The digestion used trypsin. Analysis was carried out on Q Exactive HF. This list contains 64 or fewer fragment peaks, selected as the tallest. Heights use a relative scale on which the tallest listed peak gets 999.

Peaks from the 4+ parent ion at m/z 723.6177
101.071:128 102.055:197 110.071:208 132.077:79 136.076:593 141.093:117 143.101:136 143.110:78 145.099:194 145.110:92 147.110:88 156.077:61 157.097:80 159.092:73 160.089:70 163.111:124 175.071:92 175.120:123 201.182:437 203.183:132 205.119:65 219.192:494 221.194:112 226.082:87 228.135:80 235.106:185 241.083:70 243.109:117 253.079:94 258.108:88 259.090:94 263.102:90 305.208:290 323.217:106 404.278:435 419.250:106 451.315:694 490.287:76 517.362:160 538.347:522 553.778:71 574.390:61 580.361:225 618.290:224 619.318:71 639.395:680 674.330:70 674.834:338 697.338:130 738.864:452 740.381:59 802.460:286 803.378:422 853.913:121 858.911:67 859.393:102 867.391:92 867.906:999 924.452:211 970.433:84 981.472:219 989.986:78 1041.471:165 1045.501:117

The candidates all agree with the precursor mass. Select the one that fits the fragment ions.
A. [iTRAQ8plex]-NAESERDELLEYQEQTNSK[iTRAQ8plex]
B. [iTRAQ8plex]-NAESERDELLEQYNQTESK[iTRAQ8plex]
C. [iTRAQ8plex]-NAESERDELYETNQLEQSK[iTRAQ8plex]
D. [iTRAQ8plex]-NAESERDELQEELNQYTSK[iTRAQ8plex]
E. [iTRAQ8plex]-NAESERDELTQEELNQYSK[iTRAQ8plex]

D, peptide [iTRAQ8plex]-NAESERDELQEELNQYTSK[iTRAQ8plex]. The number of matched b and y ions is 7 for A, 7 for B, 7 for C, 15 for D and 8 for E.

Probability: 99%
Fragment ions:
| m/z | ion |
|---|---|
| 451.315 | y1 |
| 538.347 | y2 |
| 639.395 | y3 |
| 802.460 | y4 |
| 419.250 | b1 |
| 490.287 | b2 |
| 553.778 | b7^2+ |
| 618.290 | b8^2+ |
| 674.834 | b9^2+ |
| 738.864 | b10^2+ |
| 803.378 | b11^2+ |
| 867.906 | b12^2+ |
| 924.452 | b13^2+ |
| 981.472 | b14^2+ |
| 1045.501 | b15^2+ |
| 858.911 | b12-H2O^2+ |
| 859.393 | b12-NH3^2+ |
| 228.135 | LN internal |
| 241.083 | EE-H2O internal |
| 243.109 | NQ internal |
| 258.108 | QE internal |
| 259.090 | EE internal |
| 101.071 | immonium Q |
| 102.055 | immonium E |
| 136.076 | immonium Y |